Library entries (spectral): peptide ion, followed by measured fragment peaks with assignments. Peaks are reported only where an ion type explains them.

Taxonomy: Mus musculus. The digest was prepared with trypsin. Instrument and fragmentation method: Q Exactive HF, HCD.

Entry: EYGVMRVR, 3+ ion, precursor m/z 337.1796
[
m=102.055;h=28 = a1,
m=104.053;h=30 = imm. M,
m=112.087;h=26 = imm. R-NH3,
m=129.102;h=273 = int. GV-CO,
m=136.076;h=448 = imm. Y,
m=157.097;h=33 = int. GV,
m=175.119;h=101 = y1,
m=265.118;h=40 = a2,
m=274.187;h=24 = y2,
m=275.103;h=38 = b2-H2O,
m=281.168;h=189 = y4²⁺,
m=330.703;h=75 = y5²⁺,
m=359.213;h=1000 = y6²⁺,
m=413.262;h=48 = y3-NH3,
m=440.746;h=108 = y7²⁺,
m=444.239;h=32 = int. GVMR,
m=544.303;h=197 = y4-NH3,
m=561.324;h=43 = y4
]
Chance of being right: 0.99

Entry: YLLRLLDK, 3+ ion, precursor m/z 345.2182
[
m=129.102;h=160 = y1-H2O,
m=130.086;h=196 = y1-NH3,
m=136.076;h=1000 = imm. Y,
m=147.113;h=201 = y1,
m=249.159;h=140 = a2,
m=262.139;h=93 = y2,
m=270.193;h=46 = int. LR,
m=379.250;h=229 = y6²⁺,
m=383.275;h=73 = int. LLR,
m=435.793;h=242 = y7²⁺,
m=496.361;h=87 = int. LLRL,
m=498.305;h=36 = int. RLLD,
m=644.411;h=33 = y5,
m=757.494;h=34 = y6
]
Chance of being right: 0.99

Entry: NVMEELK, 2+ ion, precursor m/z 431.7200
[
m=102.055;h=295 = imm. E,
m=104.053;h=133 = imm. M,
m=129.102;h=941 = y1-H2O,
m=130.086;h=556 = y1-NH3,
m=147.113;h=769 = y1,
m=186.124;h=1000 = a2,
m=197.092;h=238 = b2-NH3,
m=214.119;h=154 = b2,
m=260.197;h=236 = y2,
m=390.133;h=267 = int. MEE,
m=518.285;h=201 = y4,
m=649.322;h=634 = y5
]
Chance of being right: 0.98

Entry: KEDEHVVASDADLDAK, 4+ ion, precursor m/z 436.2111
[
m=110.071;h=223 = imm. H,
m=129.102;h=1000 = y1-H2O,
m=130.087;h=563 = y1-NH3,
m=147.113;h=839 = y1,
m=201.124;h=216 = y2-NH3,
m=218.150;h=667 = y2,
m=320.140;h=263 = b5²⁺,
m=333.178;h=455 = y3,
m=369.674;h=371 = b6²⁺,
m=419.211;h=249 = b7²⁺,
m=446.265;h=265 = y4,
m=454.729;h=328 = b8²⁺,
m=555.758;h=233 = b10²⁺,
m=561.289;h=355 = y5,
m=639.275;h=471 = b5,
m=738.339;h=257 = b6
]
Chance of being right: 0.99